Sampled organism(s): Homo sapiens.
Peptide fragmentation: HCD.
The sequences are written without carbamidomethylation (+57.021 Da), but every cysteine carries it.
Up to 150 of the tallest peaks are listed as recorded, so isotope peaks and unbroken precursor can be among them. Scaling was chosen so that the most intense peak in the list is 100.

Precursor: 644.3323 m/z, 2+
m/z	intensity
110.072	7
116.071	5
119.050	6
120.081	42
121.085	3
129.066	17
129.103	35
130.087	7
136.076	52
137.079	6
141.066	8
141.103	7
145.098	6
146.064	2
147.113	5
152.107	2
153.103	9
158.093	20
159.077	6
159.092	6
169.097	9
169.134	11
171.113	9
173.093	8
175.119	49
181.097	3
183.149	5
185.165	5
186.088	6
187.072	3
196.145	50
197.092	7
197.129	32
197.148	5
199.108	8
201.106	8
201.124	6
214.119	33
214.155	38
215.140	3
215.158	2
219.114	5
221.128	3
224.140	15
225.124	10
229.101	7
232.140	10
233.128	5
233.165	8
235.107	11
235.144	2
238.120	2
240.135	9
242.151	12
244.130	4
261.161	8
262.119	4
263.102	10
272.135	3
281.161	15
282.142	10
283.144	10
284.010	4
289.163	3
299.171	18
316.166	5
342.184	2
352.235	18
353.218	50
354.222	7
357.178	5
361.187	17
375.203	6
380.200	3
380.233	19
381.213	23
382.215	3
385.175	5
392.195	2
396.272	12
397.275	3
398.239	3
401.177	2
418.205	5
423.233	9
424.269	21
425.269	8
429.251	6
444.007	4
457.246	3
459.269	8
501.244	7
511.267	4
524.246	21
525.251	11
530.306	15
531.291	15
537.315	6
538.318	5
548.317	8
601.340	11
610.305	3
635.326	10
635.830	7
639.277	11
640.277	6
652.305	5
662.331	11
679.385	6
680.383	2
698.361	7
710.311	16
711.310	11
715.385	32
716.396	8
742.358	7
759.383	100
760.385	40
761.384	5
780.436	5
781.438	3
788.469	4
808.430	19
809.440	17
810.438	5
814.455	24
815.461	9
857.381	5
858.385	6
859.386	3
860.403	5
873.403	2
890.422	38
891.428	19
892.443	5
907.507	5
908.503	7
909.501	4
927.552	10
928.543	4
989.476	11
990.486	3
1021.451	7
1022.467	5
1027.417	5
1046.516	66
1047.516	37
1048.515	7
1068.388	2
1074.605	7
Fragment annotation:
* 175.119 = y1
* 418.205 = y3
* 531.291 = y4
* 662.331 = y5
* 759.383 = y6
* 380.200 = y6++
* 890.422 = y7
* 1046.516 = y9
* 242.151 = b2
* 299.171 = b3
* 398.239 = b4
* 158.093 = y1-NH3
* 401.177 = y3-NH3
* 742.358 = y6-NH3
* 873.403 = y7-NH3
* 224.140 = b2-H2O
* 225.124 = b2-NH3
* 281.161 = b3-H2O
* 282.142 = b3-NH3
* 380.233 = b4-H2O
* 381.213 = b4-NH3
* 511.267 = b5-H2O
* 214.155 = a2
* 635.326 = precursor-H2O++
* 342.184 = int. PML
* 357.178 = int. LNE
* 215.158 = a2 isotope
* 382.215 = b4-NH3 isotope
* 635.830 = precursor-H2O++ isotope
* 760.385 = y6 isotope
* 761.384 = y6 2nd isotope
* 891.428 = y7 isotope
* 1047.516 = y9 isotope
* 1048.515 = y9 2nd isotope
Hits: {"QIGVMPMLNER": "99%"}
Modifications: none
Share of listed intensity explained: 36%
Backbone bonds with an ion: 8 of 10
From protein: Phospholipid transfer protein (PLTP, P55058)
Location: 419-429
Species: Homo sapiens